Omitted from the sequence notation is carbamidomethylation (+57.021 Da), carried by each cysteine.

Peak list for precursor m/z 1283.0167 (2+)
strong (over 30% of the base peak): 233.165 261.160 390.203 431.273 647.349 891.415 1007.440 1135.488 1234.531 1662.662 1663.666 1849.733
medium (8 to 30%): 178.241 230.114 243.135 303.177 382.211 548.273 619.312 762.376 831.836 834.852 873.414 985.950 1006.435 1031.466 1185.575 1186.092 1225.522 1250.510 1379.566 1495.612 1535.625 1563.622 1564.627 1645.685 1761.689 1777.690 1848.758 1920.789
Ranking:
- FLESAAADVS[Phospho]DEDEDEDTDGRAK, probability 0.99
Calculated monoisotopic mass: 2564.0075 Da | Precursor mass error: +4.4 ppm | Share of listed intensity explained: 58% | Protein's organism: Mus musculus | Precursor neutral mass: 2564.019 Da | Order not fixed by the main ion series: F1-L2, S4-A5, A7-D11, E14-D15, T18-D19, G20-K23
Assigned peaks:
230.114,internal SAA
233.165,a2
243.135,internal LE
261.160,b2
390.203,b3
431.273,y4
548.273,b5
619.312,b6
647.349,y6
762.376,y7
831.836,y15-H3PO4++
873.414,y8-H2O
891.415,y8
1135.488,y10
1250.510,y11
1379.566,y12
1662.662,y15-H3PO4
1663.666,y15-H3PO4 iso1
1777.690,y16-H3PO4

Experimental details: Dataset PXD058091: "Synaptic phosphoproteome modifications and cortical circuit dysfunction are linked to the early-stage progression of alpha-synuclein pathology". Species of origin: Mus musculus. The sample: strain: C57; material: sensorimotor cortex homogenate; treatment: monomeric alpha-synuclein (control); time: 3 months post-injection; extract: phosphopeptide enrichment (PolyMAC). Digestion was done with trypsin. Mass spectrometer: Orbitrap Fusion Lumos. Fragmentation method: HCD.